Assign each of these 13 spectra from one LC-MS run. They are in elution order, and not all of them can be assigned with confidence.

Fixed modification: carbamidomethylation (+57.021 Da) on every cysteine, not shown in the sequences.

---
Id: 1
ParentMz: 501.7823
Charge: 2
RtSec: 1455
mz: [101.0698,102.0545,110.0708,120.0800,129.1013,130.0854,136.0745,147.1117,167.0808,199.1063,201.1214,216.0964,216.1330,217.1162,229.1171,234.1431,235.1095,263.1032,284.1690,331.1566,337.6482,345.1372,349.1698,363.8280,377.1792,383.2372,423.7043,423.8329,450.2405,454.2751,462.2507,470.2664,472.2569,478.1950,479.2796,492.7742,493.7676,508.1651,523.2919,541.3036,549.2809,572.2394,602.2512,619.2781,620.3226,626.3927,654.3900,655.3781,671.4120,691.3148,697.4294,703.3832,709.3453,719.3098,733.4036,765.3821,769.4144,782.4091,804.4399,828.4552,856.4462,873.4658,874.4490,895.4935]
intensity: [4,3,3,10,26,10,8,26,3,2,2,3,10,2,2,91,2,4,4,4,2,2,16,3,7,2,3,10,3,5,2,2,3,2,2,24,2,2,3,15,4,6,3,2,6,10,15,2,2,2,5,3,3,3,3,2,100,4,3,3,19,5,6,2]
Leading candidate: [+42.0106]-RALASIDSK
Reliability: 99%
Mods: acetylation on the N-terminus; Share of listed intensity explained: 74%
Ion assignments: 147.1117 is y(1); 234.1431 is y(2); 349.1698 is y(3); 462.2507 is y(4); 549.2809 is y(5); 620.3226 is y(6); 733.4036 is y(7); 804.4399 is y(8); 383.2372 is b(3); 454.2751 is b(4); 541.3036 is b(5); 654.3900 is b(6); 769.4144 is b(7); 856.4462 is b(8); 129.1013 is y(1)-H2O; 130.0854 is y(1)-NH3; 216.1330 is y(2)-H2O; 217.1162 is y(2)-NH3; 331.1566 is y(3)-H2O; 523.2919 is b(5)-H2O; 626.3927 is a(6); 828.4552 is a(8); 492.7742 is precursor-H2O++; 201.1214 is internal SI; 229.1171 is internal ID

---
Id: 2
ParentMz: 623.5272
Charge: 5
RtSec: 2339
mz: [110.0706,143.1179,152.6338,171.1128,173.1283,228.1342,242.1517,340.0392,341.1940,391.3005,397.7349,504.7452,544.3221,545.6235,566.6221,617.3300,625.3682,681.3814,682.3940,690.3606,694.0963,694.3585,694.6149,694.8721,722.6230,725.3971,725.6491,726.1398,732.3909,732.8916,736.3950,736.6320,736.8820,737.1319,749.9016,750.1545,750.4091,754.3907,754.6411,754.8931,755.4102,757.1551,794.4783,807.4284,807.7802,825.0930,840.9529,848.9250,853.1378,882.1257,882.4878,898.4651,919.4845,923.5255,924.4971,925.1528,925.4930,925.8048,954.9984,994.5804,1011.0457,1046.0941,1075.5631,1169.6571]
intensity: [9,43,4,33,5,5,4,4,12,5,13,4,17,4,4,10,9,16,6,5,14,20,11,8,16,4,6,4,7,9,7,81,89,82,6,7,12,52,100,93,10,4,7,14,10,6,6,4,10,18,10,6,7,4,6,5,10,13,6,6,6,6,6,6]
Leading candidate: VAGIESHSELQISRQQNELAELHANLAR
Reliability: 90%
Mods: none; Share of listed intensity explained: 37%
Ion assignments: 544.3221 is y(5); 681.3814 is y(6); 341.1940 is y(6)++; 794.4783 is y(7); 397.7349 is y(7)++; 925.4930 is y(16)++; 617.3300 is y(16)+++; 807.4284 is y(21)+++; 882.1257 is y(23)+++; 925.1528 is y(24)+++; 171.1128 is b(2); 228.1342 is b(3); 694.3585 is b(7); 754.3907 is b(14)++; 143.1179 is a(2); 242.1517 is internal AGI; 110.0706 is immonium H; 754.8931 is b(14)++ iso1

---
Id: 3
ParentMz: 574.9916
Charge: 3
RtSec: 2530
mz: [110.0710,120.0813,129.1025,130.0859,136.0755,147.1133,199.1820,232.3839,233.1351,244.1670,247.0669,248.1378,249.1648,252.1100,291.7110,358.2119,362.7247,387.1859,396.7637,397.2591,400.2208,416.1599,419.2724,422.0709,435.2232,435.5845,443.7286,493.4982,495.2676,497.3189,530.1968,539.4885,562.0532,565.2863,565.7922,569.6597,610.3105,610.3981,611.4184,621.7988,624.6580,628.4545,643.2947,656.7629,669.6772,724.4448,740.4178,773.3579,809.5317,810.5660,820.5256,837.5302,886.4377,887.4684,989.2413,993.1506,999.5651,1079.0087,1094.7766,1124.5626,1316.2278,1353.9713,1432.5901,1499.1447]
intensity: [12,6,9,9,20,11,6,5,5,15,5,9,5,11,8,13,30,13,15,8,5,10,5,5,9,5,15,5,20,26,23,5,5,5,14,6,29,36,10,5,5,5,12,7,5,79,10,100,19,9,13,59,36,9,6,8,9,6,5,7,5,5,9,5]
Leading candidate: LRINLNLIYDHNPK
Reliability: 99%
Mods: none; Share of listed intensity explained: 67%
Ion assignments: 147.1133 is y(1); 244.1670 is y(2); 358.2119 is y(3); 495.2676 is y(4); 248.1378 is y(4)++; 773.3579 is y(6); 387.1859 is y(6)++; 886.4377 is y(7); 443.7286 is y(7)++; 497.3189 is b(4); 249.1648 is b(4)++; 610.3981 is b(5); 724.4448 is b(6); 362.7247 is b(6)++; 837.5302 is b(7); 419.2724 is b(7)++; 740.4178 is b(12)++; 129.1025 is y(1)-H2O; 130.0859 is y(1)-NH3; 809.5317 is a(7); 252.1100 is internal HN; 416.1599 is internal YDH; 530.1968 is internal YDHN; 110.0710 is immonium H; 136.0755 is immonium Y

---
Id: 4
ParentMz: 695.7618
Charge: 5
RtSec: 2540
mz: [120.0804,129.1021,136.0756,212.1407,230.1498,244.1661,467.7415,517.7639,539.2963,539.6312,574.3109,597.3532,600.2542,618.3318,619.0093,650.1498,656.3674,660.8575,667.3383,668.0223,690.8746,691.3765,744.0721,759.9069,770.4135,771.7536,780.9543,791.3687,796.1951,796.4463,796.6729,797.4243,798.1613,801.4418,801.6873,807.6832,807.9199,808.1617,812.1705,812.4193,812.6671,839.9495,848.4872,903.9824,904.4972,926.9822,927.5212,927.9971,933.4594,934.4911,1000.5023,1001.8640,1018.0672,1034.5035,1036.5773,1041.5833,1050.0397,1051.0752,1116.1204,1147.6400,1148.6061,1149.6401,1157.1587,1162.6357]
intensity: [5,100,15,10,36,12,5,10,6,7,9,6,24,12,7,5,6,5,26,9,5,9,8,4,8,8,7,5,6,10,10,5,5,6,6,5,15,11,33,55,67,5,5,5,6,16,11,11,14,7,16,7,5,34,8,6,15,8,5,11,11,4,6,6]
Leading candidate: TKPLGSRDVLPNNRQLYEM[+15.9949]VLTYNFHQPK
Reliability: 60%
Ion assignments: 244.1661 is y(2); 933.4594 is y(7); 1034.5035 is y(8); 517.7639 is y(8)++; 230.1498 is b(2); 129.1021 is y(1)-H2O; 212.1407 is b(2)-H2O; 1147.6400 is b(11)-NH3; 120.0804 is immonium F; 136.0756 is immonium Y

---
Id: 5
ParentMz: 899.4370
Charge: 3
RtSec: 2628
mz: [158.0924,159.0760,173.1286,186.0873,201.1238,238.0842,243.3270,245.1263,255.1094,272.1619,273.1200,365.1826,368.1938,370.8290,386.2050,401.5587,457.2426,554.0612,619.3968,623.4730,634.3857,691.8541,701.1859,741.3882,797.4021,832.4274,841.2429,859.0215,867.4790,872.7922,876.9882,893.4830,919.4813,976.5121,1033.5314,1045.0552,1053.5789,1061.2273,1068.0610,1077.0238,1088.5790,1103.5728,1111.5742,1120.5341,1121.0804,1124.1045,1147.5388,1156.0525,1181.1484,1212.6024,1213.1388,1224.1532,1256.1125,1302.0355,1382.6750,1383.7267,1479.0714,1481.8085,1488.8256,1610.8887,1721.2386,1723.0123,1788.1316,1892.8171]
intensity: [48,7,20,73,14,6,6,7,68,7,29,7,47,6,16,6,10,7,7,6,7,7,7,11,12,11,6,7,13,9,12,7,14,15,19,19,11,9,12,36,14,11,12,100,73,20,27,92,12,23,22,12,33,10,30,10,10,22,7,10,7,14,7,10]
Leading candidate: NASLASSNNDLQVAEEQYQRLM[+15.9949]AK
Reliability: 90%
Mods: oxidation on M22; Share of listed intensity explained: 56%
Ion assignments: 365.1826 is y(3); 1382.6750 is y(11); 741.3882 is y(12)++; 1077.0238 is y(18)++; 1120.5341 is y(19)++; 1156.0525 is y(20)++; 1212.6024 is y(21)++; 1256.1125 is y(22)++; 186.0873 is b(2); 273.1200 is b(3); 386.2050 is b(4); 457.2426 is b(5); 201.1238 is y(2)-NH3; 1147.5388 is y(20)-NH3++; 255.1094 is b(3)-H2O; 368.1938 is b(4)-H2O; 158.0924 is a(2); 245.1263 is a(3); 159.0760 is internal AS; 272.1619 is internal ASL

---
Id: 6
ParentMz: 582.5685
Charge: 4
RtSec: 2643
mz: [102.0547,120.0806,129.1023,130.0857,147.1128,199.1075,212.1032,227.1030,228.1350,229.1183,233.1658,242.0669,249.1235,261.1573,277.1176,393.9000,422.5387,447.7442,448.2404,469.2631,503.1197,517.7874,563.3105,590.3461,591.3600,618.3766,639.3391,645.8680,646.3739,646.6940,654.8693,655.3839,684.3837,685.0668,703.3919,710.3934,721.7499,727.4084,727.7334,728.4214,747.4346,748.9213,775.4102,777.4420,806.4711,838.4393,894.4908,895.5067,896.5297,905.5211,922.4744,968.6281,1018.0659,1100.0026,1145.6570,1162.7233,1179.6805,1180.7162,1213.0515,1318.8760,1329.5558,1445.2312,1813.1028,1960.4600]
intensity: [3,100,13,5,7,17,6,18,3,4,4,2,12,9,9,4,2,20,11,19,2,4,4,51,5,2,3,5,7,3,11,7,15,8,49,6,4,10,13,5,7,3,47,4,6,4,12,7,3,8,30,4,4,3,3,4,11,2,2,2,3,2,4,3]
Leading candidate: FEIRATGFPEPNPRVIELNK
Reliability: 90%
Mods: none; Share of listed intensity explained: 72%
Ion assignments: 147.1128 is y(1); 261.1573 is y(2); 1179.6805 is y(10); 590.3461 is y(10)++; 393.9000 is y(10)+++; 654.8693 is y(11)++; 703.3919 is y(12)++; 469.2631 is y(12)+++; 646.6940 is y(17)+++; 684.3837 is y(18)+++; 727.4084 is y(19)+++; 277.1176 is b(2); 775.4102 is b(7); 922.4744 is b(8); 727.7334 is b(19)+++; 129.1023 is y(1)-H2O; 130.0857 is y(1)-NH3; 645.8680 is y(11)-H2O++; 249.1235 is a(2); 199.1075 is internal PE-CO; 212.1032 is internal PN; 227.1030 is internal PE; 228.1350 is internal LN; 102.0547 is immonium E; 120.0806 is immonium F; 646.3739 is y(11)-H2O++ iso1

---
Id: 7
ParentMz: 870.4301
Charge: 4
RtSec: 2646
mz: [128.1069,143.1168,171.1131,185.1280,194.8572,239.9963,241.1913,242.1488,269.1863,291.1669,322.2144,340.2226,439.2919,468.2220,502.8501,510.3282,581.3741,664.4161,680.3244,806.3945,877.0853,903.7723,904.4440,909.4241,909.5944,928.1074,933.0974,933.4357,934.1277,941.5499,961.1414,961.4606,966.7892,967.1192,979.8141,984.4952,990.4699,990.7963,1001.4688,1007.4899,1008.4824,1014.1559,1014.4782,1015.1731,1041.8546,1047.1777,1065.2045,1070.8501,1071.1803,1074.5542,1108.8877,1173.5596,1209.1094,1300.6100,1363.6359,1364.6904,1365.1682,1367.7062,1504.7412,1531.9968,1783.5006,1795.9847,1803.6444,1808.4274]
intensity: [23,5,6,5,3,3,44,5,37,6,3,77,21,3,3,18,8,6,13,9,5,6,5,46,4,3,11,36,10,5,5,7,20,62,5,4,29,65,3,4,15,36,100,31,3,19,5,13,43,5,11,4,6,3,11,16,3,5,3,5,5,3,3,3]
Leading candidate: [+42.0106]-LLAVAATAPPDAPNREEVFDERAANFENHSGK
Reliability: 90%
Mods: acetylation on the N-terminus; Share of listed intensity explained: 70%
Ion assignments: 291.1669 is y(3); 680.3244 is y(12)++; 1173.5596 is y(20)++; 806.3945 is y(21)+++; 877.0853 is y(23)+++; 1363.6359 is y(24)++; 909.4241 is y(24)+++; 933.0974 is y(25)+++; 966.7892 is y(26)+++; 990.4699 is y(27)+++; 1014.1559 is y(28)+++; 1047.1777 is y(29)+++; 1070.8501 is y(30)+++; 269.1863 is b(2); 340.2226 is b(3); 439.2919 is b(4); 510.3282 is b(5); 581.3741 is b(6); 979.8141 is b(27)+++; 322.2144 is b(3)-H2O; 664.4161 is b(7)-H2O; 128.1069 is a(1); 241.1913 is a(2); 143.1168 is internal AV-CO; 171.1131 is internal AV; 185.1280 is internal LA; 242.1488 is internal AVA; 933.4357 is y(25)+++ iso1; 967.1192 is y(26)+++ iso1; 990.7963 is y(27)+++ iso1; 1071.1803 is y(30)+++ iso1

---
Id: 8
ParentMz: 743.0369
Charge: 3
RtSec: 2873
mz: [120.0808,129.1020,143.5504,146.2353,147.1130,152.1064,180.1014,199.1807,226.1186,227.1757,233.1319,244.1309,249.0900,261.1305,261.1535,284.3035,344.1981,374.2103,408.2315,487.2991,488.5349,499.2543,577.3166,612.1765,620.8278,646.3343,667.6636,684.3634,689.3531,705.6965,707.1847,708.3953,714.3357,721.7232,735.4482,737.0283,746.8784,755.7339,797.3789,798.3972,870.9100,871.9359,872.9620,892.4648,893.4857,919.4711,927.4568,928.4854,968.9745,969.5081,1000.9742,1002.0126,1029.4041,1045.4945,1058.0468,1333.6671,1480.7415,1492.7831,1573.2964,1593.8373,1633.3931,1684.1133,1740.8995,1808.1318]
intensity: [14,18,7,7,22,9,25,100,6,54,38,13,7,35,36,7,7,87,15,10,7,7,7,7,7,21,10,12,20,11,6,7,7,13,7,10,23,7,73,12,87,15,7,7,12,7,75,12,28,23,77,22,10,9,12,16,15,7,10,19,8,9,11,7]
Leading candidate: IIM[+15.9949]LFTDGGEERAQEIFNK
Reliability: 90%
Mods: oxidation on M3; Share of listed intensity explained: 57%
Ion assignments: 147.1130 is y(1); 261.1535 is y(2); 408.2315 is y(3); 689.3531 is y(12)++; 797.3789 is y(14)++; 870.9100 is y(15)++; 927.4568 is y(16)++; 1000.9742 is y(17)++; 227.1757 is b(2); 374.2103 is b(3); 487.2991 is b(4); 129.1020 is y(1)-H2O; 244.1309 is y(2)-NH3; 968.9745 is y(17)-CH4SO++; 199.1807 is a(2); 737.0283 is precursor-H2O+++; 120.0808 is immonium F

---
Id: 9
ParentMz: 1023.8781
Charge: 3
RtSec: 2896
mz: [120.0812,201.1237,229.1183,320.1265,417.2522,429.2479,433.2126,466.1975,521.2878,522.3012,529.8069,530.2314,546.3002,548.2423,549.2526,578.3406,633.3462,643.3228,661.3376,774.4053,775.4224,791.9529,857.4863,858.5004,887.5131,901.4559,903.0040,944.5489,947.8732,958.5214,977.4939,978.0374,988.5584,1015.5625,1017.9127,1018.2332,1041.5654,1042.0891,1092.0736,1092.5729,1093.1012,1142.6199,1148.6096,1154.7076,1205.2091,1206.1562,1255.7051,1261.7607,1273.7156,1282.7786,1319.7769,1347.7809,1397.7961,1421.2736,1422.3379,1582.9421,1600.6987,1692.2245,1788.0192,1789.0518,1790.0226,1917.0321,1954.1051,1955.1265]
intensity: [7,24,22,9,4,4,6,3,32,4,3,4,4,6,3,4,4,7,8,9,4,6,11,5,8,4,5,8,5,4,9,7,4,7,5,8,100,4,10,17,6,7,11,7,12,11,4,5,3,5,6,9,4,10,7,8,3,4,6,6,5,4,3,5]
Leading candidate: EVFGDLLLTKPTEASADQLPSPSQLREK
Reliability: 90%
Mods: none; Share of listed intensity explained: 54%
Ion assignments: 857.4863 is y(7); 429.2479 is y(7)++; 1041.5654 is y(9); 521.2878 is y(9)++; 977.4939 is y(18)++; 1092.0736 is y(20)++; 1148.6096 is y(21)++; 1421.2736 is y(26)++; 229.1183 is b(2); 433.2126 is b(4); 548.2423 is b(5); 774.4053 is b(7); 633.3462 is y(11)-NH3++; 530.2314 is b(5)-H2O; 201.1237 is a(2); 320.1265 is internal FGD; 120.0812 is immonium F; 1092.5729 is y(20)++ iso1

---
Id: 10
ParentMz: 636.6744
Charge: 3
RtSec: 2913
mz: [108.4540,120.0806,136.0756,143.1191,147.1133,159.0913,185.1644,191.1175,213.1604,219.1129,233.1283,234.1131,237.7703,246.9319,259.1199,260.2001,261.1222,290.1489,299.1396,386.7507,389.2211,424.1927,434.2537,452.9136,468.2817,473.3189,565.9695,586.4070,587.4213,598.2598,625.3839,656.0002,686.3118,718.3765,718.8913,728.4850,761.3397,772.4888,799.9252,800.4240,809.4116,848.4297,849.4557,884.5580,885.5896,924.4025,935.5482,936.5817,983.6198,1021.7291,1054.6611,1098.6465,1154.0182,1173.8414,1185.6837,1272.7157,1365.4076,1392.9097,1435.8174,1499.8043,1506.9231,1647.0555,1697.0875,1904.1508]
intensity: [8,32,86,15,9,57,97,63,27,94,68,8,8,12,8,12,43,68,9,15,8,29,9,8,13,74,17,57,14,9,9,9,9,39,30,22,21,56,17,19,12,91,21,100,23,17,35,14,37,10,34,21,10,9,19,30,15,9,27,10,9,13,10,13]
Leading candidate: VLPYYSSYYWIGIRK
Reliability: 99%
Mods: none; Share of listed intensity explained: 36%
Ion assignments: 147.1133 is y(1); 473.3189 is y(4); 586.4070 is y(5); 772.4888 is y(6); 386.7507 is y(6)++; 935.5482 is y(7); 468.2817 is y(7)++; 718.3765 is y(11)++; 848.4297 is y(13)++; 213.1604 is b(2); 185.1644 is a(2); 136.0756 is immonium Y; 159.0913 is immonium W

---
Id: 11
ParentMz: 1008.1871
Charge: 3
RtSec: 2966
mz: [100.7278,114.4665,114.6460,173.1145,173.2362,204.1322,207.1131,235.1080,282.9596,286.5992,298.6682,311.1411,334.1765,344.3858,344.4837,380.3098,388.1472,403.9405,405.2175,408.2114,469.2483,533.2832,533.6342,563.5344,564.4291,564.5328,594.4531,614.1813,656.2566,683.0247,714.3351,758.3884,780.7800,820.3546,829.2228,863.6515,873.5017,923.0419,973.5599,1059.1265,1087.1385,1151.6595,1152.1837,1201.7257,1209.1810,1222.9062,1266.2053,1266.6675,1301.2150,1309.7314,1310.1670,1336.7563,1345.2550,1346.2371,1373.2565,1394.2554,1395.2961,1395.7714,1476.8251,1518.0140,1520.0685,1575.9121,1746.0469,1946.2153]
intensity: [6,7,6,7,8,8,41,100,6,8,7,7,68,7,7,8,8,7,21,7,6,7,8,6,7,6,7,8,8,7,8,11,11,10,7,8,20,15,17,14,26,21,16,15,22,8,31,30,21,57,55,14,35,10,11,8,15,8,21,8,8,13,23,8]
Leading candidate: SFVASNDEGVATVGLVSSTGPGGDRVLFVGK
Reliability: 60%
Ion assignments: 204.1322 is y(2); 235.1080 is b(2); 334.1765 is b(3); 405.2175 is b(4); 973.5599 is y(9)-NH3; 207.1131 is a(2); 388.1472 is internal ASND

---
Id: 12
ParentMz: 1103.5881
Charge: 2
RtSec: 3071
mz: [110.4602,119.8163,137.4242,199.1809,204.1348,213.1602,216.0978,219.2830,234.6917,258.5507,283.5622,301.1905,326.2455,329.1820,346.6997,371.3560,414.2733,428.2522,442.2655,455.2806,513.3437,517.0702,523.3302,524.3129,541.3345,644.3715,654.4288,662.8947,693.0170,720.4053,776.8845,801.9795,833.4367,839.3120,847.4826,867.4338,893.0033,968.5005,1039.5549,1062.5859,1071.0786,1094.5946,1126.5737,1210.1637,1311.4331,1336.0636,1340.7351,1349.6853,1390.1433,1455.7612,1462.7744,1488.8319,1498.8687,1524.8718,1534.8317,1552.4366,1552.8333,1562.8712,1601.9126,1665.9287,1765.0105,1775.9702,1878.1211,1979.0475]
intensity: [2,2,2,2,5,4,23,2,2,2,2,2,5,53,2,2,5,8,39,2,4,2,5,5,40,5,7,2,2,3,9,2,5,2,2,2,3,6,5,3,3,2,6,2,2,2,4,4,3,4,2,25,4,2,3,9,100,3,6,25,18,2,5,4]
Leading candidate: TNLIVIPDTLSATM[+15.9949]SSQTLGK
Reliability: 90%
Mods: oxidation on M14; Share of listed intensity explained: 40%
Ion assignments: 204.1348 is y(2); 867.4338 is y(8); 776.8845 is y(15)++; 833.4367 is y(16)++; 216.0978 is b(2); 329.1820 is b(3); 442.2655 is b(4); 541.3345 is b(5); 654.4288 is b(6); 523.3302 is b(5)-H2O; 524.3129 is b(5)-NH3; 301.1905 is a(3); 414.2733 is a(4); 513.3437 is a(5); 1094.5946 is precursor-H2O++; 326.2455 is internal LIV

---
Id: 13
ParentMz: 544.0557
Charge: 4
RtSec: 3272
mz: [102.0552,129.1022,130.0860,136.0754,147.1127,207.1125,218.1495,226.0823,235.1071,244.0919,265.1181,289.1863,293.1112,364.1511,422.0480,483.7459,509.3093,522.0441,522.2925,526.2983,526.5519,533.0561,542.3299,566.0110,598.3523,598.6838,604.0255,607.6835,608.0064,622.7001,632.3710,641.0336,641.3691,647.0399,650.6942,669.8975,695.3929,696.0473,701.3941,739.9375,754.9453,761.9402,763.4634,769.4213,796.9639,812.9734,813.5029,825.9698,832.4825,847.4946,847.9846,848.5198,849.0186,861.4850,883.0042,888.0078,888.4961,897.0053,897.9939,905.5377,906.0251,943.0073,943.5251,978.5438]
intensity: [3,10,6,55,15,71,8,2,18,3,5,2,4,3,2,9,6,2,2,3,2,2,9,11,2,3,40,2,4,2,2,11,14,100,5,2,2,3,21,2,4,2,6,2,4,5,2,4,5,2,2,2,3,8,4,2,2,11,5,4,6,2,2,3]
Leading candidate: AYENAVGILSRRLQEALAAK
Reliability: 90%
Mods: none; Share of listed intensity explained: 75%
Ion assignments: 147.1127 is y(1); 218.1495 is y(2); 289.1863 is y(3); 763.4634 is y(14)++; 509.3093 is y(14)+++; 542.3299 is y(15)+++; 848.5198 is y(16)++; 566.0110 is y(16)+++; 905.5377 is y(17)++; 604.0255 is y(17)+++; 647.0399 is y(18)+++; 701.3941 is y(19)+++; 526.2983 is y(19)++++; 235.1071 is b(2); 364.1511 is b(3); 978.5438 is b(18)++; 129.1022 is y(1)-H2O; 130.0860 is y(1)-NH3; 669.8975 is y(12)-NH3++; 754.9453 is y(14)-NH3++; 207.1125 is a(2); 226.0823 is internal EN-H2O; 244.0919 is internal EN; 265.1181 is internal YE-CO; 293.1112 is internal YE; 102.0552 is immonium E; 136.0754 is immonium Y; 526.5519 is y(19)++++ iso1; 849.0186 is y(16)++ iso1

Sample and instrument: Sample source (organism): Homo sapiens. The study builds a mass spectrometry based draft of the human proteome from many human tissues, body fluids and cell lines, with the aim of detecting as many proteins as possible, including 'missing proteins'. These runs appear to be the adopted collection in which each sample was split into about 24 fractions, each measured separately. Proteolysis: trypsin. Tandem mass spectra were obtained by HCD.